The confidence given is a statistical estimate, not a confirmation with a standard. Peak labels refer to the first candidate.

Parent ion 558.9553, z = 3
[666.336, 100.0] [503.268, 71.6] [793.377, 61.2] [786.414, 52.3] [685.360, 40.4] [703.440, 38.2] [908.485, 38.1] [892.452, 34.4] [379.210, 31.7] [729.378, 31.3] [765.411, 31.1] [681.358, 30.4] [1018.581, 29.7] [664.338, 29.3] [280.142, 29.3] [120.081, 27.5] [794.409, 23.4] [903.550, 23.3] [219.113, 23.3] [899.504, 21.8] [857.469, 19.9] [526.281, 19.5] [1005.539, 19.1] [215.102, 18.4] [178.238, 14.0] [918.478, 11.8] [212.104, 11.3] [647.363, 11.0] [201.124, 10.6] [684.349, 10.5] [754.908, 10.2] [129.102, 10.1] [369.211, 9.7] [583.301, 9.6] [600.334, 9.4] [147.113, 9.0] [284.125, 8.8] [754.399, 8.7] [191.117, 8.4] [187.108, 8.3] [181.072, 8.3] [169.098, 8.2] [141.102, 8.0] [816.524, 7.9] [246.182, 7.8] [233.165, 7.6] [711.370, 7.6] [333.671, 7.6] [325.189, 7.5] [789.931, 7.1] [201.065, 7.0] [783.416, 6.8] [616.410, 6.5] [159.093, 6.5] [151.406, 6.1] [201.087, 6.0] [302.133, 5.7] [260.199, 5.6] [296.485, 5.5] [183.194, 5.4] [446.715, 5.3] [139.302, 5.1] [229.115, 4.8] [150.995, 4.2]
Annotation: 666.336 (b(6)-H2O) | 793.377 (y(7)) | 892.452 (y(8)) | 379.210 (b(3)) | 729.378 (y(7)-CH4SO) | 765.411 (b(7)-H2O) | 664.338 (y(6)) | 280.142 (b(2)) | 120.081 (imm F) | 526.281 (b(4)) | 684.349 (b(6)) | 129.102 (y(1)-H2O) | 583.301 (b(5)) | 600.334 (y(6)-CH4SO) | 147.113 (y(1)) | 181.072 (b(1)) | 246.182 (y(2)) | 333.671 (b(6)-H2O++) | 783.416 (b(7))
Possible sequences:
1. (carb)-HVVFGTVVEGM(ox)DVVK, 85%
Molecular formula: C74H119N19O23S
Monoisotopic mass: 1673.8447 Da
Explained intensity: 41%
Cleavages seen: 11 of 14
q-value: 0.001

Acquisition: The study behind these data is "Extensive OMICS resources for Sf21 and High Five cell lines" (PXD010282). Species in the dataset: Spodoptera frugiperda and Trichoplusia ni. The sample: strain: High Five; material: cells; extract: tryptic peptides, high pH reversed-phase prefractionated; method: MaxQuant Andromeda peak list, HCD FTMS. Peptides were produced with trypsin as the protease. Multiply charged fragments may be listed at their singly charged m/z, since the data were charge-deconvoluted.